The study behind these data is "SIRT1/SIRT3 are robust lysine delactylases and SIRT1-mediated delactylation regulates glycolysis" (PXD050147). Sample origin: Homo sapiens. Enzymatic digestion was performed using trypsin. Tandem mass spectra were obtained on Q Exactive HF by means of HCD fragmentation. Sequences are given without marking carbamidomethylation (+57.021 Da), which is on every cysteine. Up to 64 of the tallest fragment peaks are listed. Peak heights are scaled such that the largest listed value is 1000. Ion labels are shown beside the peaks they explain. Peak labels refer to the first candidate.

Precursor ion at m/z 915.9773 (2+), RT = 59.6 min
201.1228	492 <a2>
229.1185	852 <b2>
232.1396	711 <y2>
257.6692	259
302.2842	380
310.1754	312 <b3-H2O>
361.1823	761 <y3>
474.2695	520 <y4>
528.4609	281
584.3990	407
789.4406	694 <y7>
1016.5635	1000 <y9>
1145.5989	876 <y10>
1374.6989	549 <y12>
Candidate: EVVETQEGK(ac)TTIIEGR
Estimated confidence: 99%
PTMs: acetylation on K9
Bond coverage: 8 of 15
Observed mass: 1829.940 Da